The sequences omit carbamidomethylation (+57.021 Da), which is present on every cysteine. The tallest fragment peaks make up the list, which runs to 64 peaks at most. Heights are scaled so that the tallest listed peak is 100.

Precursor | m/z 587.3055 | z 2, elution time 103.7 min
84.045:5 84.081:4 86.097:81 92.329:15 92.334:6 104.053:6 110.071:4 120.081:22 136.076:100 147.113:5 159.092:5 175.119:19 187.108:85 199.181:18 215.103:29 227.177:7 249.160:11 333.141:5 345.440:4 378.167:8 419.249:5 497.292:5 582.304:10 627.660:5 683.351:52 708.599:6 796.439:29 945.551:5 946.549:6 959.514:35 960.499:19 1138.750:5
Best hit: DVYLTYMLR
Estimated confidence: 0.99
Not ruled out: none in contention
Mods: none
Monoisotopic mass: 1172.5900 Da
Share of listed intensity explained: 74%
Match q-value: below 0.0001
Marked peaks: 86.10 (imm(L/I)), 104.05 (imm(M)), 136.08 (imm(Y)), 175.12 (y1), 187.11 (a2), 215.10 (b2), 378.17 (b3), 419.25 (y3), 582.30 (y4), 683.35 (y5), 796.44 (y6), 959.51 (y7)

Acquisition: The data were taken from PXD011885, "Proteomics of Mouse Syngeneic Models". Source species: Mus musculus. Recorded for this sample: strain: RENCA; tumor type: renal cancer; extract: membrane-enriched fraction. Digest: trypsin. Fragment spectra were generated by HCD and measured on Q Exactive.